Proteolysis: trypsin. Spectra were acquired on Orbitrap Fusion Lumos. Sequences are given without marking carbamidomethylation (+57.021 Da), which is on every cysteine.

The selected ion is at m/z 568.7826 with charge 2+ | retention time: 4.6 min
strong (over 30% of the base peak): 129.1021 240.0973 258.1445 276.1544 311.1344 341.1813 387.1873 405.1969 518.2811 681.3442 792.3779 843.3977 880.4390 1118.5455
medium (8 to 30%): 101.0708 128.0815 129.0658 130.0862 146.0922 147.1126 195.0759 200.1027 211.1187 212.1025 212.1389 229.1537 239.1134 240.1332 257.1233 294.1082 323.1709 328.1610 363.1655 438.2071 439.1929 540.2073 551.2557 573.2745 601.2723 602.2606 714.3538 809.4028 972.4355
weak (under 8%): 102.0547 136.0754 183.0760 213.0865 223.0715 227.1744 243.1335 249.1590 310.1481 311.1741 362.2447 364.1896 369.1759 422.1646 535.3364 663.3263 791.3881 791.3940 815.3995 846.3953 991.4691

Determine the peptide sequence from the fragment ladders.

The uncharged mass of the precursor at m/z 568.7826 (2+) is 1135.551 Da.

y ions, from the C-terminus, starting at water plus a proton (19.018):
y1 147.1126: +128.0948 = K
y2 276.1544: +129.0418 = E
y3 405.1969: +129.0425 = E
y4 518.2811: +113.0842 = L/I
y5 681.3442: +163.0631 = Y
y6 809.4028: +128.0586 = Q
y7 880.4390: +71.0362 = A
How far from the last y ion to MH+? 256.12 = maybe Q + Q

In the b series, reading runs from the N-terminus and begins at a proton (1.007):
b2 257.1233: +256.1160 = maybe Q + Q
b3 328.1610: +71.0377 = A

From these steps alone: [gap 256.1160]AQYLEEK. Any L could be I.

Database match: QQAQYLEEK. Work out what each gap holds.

- QQ: calculated 256.117, observed 256.1160
Total: 1135.551 Da calculated, 1135.551 Da from the precursor.

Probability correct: 99%
Matched peaks: {"y(1)": 147.1126, "y(2)": 276.1544, "y(3)": 405.1969, "y(4)": 518.2811, "y(5)": 681.3442, "y(6)": 809.4028, "y(7)": 880.4390, "b(2)": 257.1233, "b(3)": 328.1610, "y(1)-18": 129.1021, "y(1)-17": 130.0862, "y(2)-18": 258.1445, "y(3)-18": 387.1873, "y(6)-18": 791.3940, "y(6)-17": 792.3779, "y(8)-17": 991.4691, "b(2)-18": 239.1134, "b(2)-17": 240.0973, "b(3)-18": 310.1481, "b(3)-17": 311.1344, "b(4)-18": 438.2071, "b(4)-17": 439.1929, "b(5)-18": 601.2723, "b(5)-17": 602.2606, "b(6)-18": 714.3538, "b(7)-18": 843.3977, "b(8)-18": 972.4355, "a(1)": 101.0708, "internal QA": 200.1027, "internal LE": 243.1335, "internal AQY": 363.1655, "E immonium": 102.0547, "Y immonium": 136.0754}